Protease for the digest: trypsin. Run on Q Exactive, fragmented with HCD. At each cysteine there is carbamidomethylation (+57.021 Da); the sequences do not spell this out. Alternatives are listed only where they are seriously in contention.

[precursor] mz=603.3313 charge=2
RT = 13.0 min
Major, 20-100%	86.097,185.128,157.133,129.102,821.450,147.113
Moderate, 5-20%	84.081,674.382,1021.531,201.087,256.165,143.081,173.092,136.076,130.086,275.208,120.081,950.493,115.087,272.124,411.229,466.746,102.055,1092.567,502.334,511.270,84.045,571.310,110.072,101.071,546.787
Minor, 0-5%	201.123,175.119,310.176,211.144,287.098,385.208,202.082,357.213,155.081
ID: IAAEFGDNIKK
Chance of being right: 0.99
Mods: none
Elemental formula: C54H88N14O17
Error: +2.4 ppm
Intensity explained: 91%
Cleavages seen: 8 of 10
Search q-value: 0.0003
Assignments: 84.05: E-H2O immonium | 84.08: K-NH3 immonium | 86.10: L/I immonium | 102.06: E immonium | 115.09: int AA-CO | 120.08: F immonium | 129.10: y1-H2O | 130.09: y1-NH3 | 143.08: int AA | 147.11: y1 | 157.13: a2 | 173.09: int AE-CO | 185.13: b2 | 201.09: int AE | 256.17: b3 | 272.12: int AAE | 275.21: y2 | 287.10: int GDN | 357.21: a4 | 385.21: b4 | 411.23: y7²⁺ | 466.75: y8-H2O²⁺ | 502.33: y4 | 511.27: y9²⁺ | 546.79: y10²⁺ | 674.38: y6 | 821.45: y7 | 950.49: y8 | 1021.53: y9 | 1092.57: y10